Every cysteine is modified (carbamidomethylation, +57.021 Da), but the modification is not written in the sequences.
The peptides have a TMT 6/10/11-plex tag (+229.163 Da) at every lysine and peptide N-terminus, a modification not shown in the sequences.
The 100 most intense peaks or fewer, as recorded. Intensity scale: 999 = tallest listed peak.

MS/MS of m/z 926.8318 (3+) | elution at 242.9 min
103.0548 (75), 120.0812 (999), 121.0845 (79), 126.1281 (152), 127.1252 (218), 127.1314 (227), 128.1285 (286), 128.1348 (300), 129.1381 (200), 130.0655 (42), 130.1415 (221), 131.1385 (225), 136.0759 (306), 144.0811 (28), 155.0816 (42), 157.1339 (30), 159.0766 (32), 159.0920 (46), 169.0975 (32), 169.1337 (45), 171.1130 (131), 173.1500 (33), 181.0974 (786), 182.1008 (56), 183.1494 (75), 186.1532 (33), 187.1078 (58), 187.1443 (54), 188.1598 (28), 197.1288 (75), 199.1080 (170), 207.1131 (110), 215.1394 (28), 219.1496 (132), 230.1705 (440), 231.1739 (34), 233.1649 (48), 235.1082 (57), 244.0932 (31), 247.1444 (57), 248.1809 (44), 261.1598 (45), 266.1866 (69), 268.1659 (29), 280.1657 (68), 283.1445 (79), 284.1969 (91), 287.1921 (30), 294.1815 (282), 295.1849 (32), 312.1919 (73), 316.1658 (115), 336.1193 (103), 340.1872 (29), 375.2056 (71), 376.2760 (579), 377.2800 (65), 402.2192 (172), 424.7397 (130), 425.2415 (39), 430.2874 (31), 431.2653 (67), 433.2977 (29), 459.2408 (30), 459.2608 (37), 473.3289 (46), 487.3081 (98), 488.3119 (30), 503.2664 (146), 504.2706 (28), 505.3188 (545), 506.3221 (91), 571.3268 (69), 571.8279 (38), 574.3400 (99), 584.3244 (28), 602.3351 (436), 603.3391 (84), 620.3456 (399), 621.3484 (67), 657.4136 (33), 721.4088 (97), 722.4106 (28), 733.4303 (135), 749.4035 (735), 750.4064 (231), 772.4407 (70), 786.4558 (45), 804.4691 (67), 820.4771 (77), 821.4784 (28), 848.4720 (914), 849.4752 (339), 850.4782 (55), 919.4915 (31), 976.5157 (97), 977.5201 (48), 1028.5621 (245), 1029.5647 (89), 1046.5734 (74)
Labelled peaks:
120.0812,F immonium
121.0845,F immonium iso1
126.1281,reporter ion
127.1252,reporter ion
127.1314,reporter ion
128.1285,reporter ion
128.1348,reporter ion
129.1381,reporter ion
130.1415,reporter ion
131.1385,reporter ion
136.0759,Y immonium
169.0975,int. VS-H2O
169.1337,int. VP-CO
171.1130,int. PT-CO
181.0974,int. PT-H2O
182.1008,int. PT-H2O iso1
187.1078,int. VS
187.1443,int. TI-CO
197.1288,int. VP
199.1080,int. PT
207.1131,int. SF-CO
215.1394,int. TI
219.1496,int. VF-CO
230.1705,intact tag
231.1739,intact tag iso1
233.1649,int. IF-CO
235.1082,int. SF
244.0932,int. GDA
247.1444,int. VF
261.1598,int. IF
287.1921,b1
294.1815,int. PTI-H2O
295.1849,int. PTI-H2O iso1
312.1919,int. PTI
336.1193,int. YGD
376.2760,y1
377.2800,y1 iso1
402.2192,b2
459.2608,int. PTIF
487.3081,y2-H2O
488.3119,y2-H2O iso1
503.2664,b3
504.2706,b3 iso1
505.3188,y2
506.3221,y2 iso1
574.3400,a4
584.3244,b4-H2O
602.3351,b4
603.3391,b4 iso1
620.3456,y3
621.3484,y3 iso1
721.4088,a5
722.4106,a5 iso1
733.4303,y4
749.4035,b5
750.4064,b5 iso1
786.4558,y5-H2O
804.4691,y5
820.4771,a6
821.4784,a6 iso1
848.4720,b6
849.4752,b6 iso1
850.4782,b6 iso2
919.4915,y6
976.5157,y7
977.5201,y7 iso1
1028.5621,b8-H2O
1029.5647,b8-H2O iso1
1046.5734,b8
Suggested sequence: GDTVFVPTIFVSFYGDALDEK
Chance of being right: 99%
Bond coverage: 14 of 20
Order not shown by the fragments: P7-T8, I9-Y14

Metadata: Source organism: Emiliania huxleyi. Protein digestion was performed with trypsin. Instrument used: Q Exactive HF. Fragmentation used: HCD.